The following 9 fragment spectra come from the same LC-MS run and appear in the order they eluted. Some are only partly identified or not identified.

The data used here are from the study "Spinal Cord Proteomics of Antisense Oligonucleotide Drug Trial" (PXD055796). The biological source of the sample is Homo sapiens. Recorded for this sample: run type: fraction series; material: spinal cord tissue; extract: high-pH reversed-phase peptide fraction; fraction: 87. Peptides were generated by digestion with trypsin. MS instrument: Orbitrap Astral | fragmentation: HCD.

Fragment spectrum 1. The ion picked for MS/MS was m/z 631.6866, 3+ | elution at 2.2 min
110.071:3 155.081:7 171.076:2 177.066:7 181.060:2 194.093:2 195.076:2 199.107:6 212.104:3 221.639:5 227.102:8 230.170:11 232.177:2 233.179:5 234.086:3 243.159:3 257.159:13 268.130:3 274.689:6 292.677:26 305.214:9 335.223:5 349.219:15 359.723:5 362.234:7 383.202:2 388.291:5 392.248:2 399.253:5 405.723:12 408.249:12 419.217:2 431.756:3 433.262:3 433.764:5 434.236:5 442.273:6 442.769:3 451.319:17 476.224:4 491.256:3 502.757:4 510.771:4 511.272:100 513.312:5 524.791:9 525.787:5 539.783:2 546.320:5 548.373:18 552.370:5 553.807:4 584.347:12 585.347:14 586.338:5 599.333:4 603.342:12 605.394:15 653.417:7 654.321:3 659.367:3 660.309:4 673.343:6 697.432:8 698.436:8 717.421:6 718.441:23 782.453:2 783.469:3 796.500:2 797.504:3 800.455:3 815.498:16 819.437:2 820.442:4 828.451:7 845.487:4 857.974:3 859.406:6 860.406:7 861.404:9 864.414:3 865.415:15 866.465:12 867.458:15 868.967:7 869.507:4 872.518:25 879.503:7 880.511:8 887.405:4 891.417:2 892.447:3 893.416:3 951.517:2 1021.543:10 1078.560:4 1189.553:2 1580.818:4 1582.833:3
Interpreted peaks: -
Assignment: not identified
A peptide near this m/z would explain some peaks: (+304.21)-HAALVSQPETTK(+304.21), charge 3, m/z 630.70; its peaks: y1 at 451.32; b2 at 513.31; y2 at 552.37; b3 at 584.35; y3 at 653.42; b4 at 697.43; y4 at 782.45; b5 at 796.50

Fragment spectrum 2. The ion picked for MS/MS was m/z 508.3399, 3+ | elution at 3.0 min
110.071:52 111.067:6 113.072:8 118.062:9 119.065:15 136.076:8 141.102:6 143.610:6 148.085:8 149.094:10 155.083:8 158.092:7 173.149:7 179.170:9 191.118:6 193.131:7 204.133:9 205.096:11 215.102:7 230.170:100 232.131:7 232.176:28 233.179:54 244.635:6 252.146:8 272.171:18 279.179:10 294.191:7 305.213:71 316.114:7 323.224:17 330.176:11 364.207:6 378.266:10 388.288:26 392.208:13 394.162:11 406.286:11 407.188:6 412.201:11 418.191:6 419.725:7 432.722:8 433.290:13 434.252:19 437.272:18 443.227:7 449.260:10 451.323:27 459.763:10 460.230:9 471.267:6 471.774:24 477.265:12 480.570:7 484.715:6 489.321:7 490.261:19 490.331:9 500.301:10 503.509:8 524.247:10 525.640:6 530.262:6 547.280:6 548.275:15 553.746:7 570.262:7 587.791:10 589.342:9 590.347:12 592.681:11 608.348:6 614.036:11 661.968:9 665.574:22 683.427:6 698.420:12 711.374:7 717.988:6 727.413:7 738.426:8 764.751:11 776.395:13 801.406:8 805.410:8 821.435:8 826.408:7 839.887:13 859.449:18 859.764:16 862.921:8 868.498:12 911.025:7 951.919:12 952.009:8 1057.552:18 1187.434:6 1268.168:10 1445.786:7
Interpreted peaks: -
Assignment: unassigned

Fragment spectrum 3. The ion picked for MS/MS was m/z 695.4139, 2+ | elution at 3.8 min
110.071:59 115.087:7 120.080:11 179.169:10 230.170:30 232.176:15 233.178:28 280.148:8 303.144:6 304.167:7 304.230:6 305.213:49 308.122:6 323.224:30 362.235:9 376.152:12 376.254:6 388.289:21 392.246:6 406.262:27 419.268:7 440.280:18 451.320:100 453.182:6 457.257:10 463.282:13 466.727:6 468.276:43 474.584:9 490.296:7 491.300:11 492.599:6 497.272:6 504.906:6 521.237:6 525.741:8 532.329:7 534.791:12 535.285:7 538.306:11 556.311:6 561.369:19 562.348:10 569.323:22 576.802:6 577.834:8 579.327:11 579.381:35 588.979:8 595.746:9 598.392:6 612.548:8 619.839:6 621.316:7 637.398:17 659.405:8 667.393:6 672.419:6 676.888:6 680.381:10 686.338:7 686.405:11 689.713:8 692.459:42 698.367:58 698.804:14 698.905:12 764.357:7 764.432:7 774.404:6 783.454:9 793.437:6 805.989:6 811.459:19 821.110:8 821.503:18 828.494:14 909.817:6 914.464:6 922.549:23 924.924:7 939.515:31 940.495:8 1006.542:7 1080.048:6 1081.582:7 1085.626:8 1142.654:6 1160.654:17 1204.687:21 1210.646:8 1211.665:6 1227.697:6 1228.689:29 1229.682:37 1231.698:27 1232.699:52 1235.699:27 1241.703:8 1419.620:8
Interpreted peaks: -
Assignment: no reliable match

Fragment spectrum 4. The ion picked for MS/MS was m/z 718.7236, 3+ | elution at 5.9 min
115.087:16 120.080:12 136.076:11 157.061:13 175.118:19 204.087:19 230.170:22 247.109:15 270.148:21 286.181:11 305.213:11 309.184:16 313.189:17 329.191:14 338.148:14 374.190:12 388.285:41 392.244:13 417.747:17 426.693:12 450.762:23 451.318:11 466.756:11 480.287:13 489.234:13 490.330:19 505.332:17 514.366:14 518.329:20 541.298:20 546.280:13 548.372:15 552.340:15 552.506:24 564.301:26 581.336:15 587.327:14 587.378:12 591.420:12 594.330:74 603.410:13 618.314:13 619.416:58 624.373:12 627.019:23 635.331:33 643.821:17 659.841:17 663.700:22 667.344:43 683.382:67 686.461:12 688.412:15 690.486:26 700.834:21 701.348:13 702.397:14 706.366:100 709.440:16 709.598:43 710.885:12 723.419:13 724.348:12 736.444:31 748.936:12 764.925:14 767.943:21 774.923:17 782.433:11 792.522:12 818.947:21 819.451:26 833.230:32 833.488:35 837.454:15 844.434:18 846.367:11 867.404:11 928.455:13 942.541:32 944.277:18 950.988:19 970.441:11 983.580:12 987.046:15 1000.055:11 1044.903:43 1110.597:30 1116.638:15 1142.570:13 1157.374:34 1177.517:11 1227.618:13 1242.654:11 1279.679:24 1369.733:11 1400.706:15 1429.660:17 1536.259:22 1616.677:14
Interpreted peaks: -
Assignment: no confident match

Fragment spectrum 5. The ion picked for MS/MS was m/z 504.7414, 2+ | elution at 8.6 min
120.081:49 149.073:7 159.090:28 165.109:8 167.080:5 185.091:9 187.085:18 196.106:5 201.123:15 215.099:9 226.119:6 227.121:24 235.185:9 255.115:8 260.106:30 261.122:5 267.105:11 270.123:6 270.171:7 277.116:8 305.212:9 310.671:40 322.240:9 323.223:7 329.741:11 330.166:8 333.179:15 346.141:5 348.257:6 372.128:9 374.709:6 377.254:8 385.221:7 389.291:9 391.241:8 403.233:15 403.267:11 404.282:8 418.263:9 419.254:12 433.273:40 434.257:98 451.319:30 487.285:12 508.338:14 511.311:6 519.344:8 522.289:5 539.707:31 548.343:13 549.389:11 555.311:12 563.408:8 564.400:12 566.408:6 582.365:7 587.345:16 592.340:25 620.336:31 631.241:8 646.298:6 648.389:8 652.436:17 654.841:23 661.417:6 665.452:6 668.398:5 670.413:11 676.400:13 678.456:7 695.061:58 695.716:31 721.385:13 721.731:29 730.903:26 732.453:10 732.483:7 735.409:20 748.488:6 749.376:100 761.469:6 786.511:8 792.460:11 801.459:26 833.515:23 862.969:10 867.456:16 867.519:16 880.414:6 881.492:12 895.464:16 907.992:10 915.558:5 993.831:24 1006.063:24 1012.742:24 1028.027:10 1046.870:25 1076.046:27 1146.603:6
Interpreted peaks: -
Assignment: none found

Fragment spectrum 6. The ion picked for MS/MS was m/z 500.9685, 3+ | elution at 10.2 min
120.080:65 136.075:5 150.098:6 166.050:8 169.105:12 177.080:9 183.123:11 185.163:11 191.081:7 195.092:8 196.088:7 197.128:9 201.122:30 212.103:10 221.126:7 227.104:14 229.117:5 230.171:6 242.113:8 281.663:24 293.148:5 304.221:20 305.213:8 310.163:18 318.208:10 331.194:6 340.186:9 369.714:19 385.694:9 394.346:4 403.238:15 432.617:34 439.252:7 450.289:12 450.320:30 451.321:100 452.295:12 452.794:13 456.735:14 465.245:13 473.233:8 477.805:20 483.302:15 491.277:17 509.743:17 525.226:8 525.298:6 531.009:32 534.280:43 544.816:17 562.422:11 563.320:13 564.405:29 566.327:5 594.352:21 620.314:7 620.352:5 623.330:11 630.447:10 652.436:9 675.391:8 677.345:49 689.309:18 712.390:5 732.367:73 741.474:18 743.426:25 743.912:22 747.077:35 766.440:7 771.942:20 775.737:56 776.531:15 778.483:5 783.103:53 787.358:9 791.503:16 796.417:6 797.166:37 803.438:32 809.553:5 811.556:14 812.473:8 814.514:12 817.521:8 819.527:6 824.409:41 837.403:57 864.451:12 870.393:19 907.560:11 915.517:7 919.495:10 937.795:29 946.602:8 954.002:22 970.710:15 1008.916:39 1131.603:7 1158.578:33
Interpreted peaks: y1 at 451.32; y2 at 564.41; b2 at 491.28; b4 at 677.35; b5 at 824.41; b6-H2O at 919.50; a5 at 796.42; F immonium at 120.08; cleaved tag at 305.21
Assignment: (+304.21)-DAADFLLK(+304.21)
Conf.: 70%

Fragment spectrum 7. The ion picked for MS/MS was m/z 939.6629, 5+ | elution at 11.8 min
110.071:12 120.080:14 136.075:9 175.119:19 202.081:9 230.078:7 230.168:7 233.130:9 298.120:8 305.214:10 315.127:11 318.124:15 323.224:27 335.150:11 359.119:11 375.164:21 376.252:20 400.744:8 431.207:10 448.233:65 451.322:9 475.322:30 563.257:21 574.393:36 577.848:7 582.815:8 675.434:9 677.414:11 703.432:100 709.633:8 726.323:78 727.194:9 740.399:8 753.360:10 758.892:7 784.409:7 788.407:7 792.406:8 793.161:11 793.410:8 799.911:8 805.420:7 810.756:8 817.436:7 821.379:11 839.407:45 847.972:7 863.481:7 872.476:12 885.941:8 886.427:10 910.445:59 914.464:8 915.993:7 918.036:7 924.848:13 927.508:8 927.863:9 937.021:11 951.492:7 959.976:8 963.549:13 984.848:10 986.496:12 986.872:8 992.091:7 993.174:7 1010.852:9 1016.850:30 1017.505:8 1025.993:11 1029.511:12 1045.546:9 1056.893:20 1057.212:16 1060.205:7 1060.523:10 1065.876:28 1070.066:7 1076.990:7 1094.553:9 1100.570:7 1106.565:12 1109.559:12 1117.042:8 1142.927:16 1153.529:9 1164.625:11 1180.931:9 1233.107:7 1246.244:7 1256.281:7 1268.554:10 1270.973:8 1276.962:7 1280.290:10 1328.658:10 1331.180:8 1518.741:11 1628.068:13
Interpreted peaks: -
Assignment: no peptide assigned

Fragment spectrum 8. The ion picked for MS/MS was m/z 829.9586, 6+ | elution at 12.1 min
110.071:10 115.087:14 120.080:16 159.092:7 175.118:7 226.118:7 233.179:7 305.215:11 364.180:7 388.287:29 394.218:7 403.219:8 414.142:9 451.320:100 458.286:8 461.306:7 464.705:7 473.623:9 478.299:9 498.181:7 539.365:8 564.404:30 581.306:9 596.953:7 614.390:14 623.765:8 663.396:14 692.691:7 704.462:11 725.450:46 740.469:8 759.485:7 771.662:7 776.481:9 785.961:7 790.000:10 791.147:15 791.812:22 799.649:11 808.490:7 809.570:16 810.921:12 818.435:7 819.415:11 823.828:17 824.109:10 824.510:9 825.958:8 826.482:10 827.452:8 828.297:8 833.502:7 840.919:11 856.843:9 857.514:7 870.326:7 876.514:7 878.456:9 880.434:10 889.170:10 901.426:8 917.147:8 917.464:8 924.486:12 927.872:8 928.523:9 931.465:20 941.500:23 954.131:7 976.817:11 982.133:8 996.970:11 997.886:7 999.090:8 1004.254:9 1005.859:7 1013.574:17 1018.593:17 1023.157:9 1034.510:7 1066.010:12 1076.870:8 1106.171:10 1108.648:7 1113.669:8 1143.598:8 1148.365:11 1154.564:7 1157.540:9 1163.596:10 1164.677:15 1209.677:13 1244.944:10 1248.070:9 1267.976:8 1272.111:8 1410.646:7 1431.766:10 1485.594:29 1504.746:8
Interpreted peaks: -
Assignment: none found

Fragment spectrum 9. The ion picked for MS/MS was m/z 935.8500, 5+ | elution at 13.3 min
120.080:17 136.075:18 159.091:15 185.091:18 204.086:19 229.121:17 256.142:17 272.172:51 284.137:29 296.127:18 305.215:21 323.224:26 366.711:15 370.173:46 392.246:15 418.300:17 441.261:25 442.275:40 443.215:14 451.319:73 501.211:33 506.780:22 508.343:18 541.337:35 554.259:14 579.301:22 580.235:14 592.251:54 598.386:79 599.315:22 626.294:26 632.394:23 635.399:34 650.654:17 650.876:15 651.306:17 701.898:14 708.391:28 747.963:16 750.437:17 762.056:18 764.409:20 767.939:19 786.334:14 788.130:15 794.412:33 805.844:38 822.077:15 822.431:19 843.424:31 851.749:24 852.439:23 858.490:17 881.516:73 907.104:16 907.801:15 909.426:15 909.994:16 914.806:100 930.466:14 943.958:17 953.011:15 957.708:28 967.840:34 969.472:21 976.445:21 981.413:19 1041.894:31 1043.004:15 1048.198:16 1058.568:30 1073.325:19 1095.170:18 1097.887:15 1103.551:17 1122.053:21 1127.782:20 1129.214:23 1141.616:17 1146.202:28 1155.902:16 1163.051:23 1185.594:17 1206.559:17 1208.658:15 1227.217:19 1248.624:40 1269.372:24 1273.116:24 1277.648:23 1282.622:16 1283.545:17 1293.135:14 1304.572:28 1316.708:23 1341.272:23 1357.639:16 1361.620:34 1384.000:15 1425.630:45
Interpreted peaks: -
Assignment: no reliable match